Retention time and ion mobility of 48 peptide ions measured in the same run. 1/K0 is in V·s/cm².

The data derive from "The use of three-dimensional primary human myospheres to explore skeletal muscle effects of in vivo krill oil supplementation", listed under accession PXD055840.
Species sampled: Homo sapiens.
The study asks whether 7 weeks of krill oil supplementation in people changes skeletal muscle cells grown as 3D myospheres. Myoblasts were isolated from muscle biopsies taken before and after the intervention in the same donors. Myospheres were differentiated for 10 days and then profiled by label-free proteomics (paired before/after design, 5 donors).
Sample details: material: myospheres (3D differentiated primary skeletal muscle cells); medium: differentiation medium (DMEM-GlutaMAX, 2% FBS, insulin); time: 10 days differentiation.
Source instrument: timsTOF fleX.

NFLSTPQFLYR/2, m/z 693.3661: 34.5 min, 1/K0 0.953
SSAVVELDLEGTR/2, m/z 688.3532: 27.1 min, 1/K0 0.942
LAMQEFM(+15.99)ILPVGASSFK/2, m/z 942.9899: 38.7 min, 1/K0 1.095
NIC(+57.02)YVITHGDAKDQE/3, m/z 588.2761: 19.2 min, 1/K0 0.854
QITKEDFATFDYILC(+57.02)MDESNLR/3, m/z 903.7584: 40.0 min, 1/K0 0.962
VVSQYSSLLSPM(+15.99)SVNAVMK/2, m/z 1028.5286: 32.9 min, 1/K0 1.175
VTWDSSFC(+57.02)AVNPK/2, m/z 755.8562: 27.6 min, 1/K0 1.000
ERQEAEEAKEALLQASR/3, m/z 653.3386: 19.6 min, 1/K0 0.884
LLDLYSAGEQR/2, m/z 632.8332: 25.9 min, 1/K0 0.899
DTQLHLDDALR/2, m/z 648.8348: 23.7 min, 1/K0 0.928
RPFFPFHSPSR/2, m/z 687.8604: 21.0 min, 1/K0 0.934
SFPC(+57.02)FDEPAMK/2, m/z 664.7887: 28.5 min, 1/K0 0.900
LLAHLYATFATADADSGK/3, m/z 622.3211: 29.6 min, 1/K0 0.908
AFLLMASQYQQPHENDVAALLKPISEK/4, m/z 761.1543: 35.7 min, 1/K0 0.982
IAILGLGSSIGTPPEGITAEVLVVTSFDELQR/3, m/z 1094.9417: 42.1 min, 1/K0 1.240
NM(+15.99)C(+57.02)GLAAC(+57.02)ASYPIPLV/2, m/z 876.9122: 39.6 min, 1/K0 1.061
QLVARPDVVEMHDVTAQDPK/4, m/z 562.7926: 21.2 min, 1/K0 0.868
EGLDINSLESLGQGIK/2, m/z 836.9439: 36.5 min, 1/K0 1.063
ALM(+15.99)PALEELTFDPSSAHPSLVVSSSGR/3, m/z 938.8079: 34.6 min, 1/K0 1.003
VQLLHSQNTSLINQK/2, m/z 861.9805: 19.6 min, 1/K0 1.100
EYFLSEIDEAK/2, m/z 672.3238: 30.9 min, 1/K0 0.950
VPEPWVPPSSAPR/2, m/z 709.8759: 25.7 min, 1/K0 0.950
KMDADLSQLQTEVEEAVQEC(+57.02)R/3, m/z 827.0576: 37.5 min, 1/K0 0.922
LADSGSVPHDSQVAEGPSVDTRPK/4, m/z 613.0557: 13.9 min, 1/K0 0.893
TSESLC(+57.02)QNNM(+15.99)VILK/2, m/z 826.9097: 20.2 min, 1/K0 1.020
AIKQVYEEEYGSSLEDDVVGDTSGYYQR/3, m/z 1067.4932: 30.5 min, 1/K0 1.003
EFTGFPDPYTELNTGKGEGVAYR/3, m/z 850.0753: 32.1 min, 1/K0 0.943
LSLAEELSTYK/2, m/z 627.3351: 31.4 min, 1/K0 0.903
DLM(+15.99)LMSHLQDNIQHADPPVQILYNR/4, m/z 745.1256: 35.4 min, 1/K0 0.941
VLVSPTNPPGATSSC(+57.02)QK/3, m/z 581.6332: 16.7 min, 1/K0 0.858
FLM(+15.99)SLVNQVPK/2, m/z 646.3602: 28.5 min, 1/K0 0.915
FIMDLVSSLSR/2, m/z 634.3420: 38.5 min, 1/K0 0.905
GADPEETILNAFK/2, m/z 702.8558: 36.7 min, 1/K0 0.948
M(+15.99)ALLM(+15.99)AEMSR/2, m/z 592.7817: 20.7 min, 1/K0 0.875
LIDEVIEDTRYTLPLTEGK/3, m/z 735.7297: 34.6 min, 1/K0 0.904
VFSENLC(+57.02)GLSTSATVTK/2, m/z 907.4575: 27.1 min, 1/K0 1.102
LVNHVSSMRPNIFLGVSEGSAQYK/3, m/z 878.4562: 36.1 min, 1/K0 0.949
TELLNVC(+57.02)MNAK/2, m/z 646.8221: 25.2 min, 1/K0 0.939
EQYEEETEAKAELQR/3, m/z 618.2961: 15.7 min, 1/K0 0.877
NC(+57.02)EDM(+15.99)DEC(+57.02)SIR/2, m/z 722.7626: 9.2 min, 1/K0 0.919
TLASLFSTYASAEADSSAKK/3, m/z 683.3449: 33.3 min, 1/K0 0.918
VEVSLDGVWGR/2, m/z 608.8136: 17.4 min, 1/K0 0.870
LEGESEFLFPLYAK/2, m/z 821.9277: 38.8 min, 1/K0 1.030
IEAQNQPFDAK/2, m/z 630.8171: 14.1 min, 1/K0 0.894
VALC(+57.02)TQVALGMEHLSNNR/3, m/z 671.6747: 30.6 min, 1/K0 0.921
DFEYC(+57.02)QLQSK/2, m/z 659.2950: 21.5 min, 1/K0 0.913
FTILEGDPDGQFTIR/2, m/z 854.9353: 34.6 min, 1/K0 1.022
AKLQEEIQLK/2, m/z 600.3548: 17.5 min, 1/K0 0.897